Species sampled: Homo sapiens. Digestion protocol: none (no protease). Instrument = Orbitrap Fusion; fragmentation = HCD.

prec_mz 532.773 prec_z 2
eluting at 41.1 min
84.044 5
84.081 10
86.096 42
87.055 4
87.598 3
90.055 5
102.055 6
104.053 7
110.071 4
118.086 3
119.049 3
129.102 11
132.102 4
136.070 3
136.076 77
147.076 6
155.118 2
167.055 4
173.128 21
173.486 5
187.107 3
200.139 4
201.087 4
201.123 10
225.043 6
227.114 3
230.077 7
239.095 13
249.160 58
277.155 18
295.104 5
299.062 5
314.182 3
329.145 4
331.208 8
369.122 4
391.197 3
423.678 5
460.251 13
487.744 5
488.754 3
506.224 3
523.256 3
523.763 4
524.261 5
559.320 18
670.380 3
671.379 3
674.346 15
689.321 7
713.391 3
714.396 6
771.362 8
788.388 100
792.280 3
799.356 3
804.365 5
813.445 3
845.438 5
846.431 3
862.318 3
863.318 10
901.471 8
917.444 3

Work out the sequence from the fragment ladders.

The precursor m/z of 532.773 at charge 2+ translates to a neutral mass of 1063.531 Da.

The y series goes from the C-terminus, and its starting value is water plus a proton (19.018):
y1 118.086: +99.068 = V
y3 331.208: +213.122 = perhaps G + R, or N + V (order unknown)
y4 460.251: +129.043 = E
y5 559.320: +99.069 = V
y6 674.346: +115.026 = D
y7 788.388: +114.042 = N
y8 901.471: +113.083 = L/I
From the last y ion to the whole peptide (MH+): 163.07 = Y

The b-ion series, read from the N-terminus, with a start of 1.007 (one proton):
b2 277.155: +276.148 = perhaps L/I + Y (order unknown)
b3 391.197: +114.042 = N
b4 506.224: +115.027 = D

From these steps alone: YLNDVE{213.122}V. Read L as L or I.

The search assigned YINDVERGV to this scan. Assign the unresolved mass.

Gap 213.122 -> RG (213.123)
Its calculated mass is 1063.530 Da, and the precursor gives 1063.531.

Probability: 99%
Annotation: {"y7": 788.39, "imm. Y": 136.08, "a2": 249.16, "imm. L/I": 86.10, "y5": 559.32, "b2": 277.16, "y6": 674.35, "y4": 460.25, "y8": 901.47, "y7-NH3": 771.36, "y3": 331.21, "ND internal": 230.08, "imm. E": 102.06, "p-NH3++": 524.26, "imm. E-H2O": 84.04, "imm. N": 87.06, "p-H2O++": 523.76, "NDV internal": 329.15, "y3-NH3": 314.18, "y1": 118.09, "b3": 391.20, "b4": 506.22}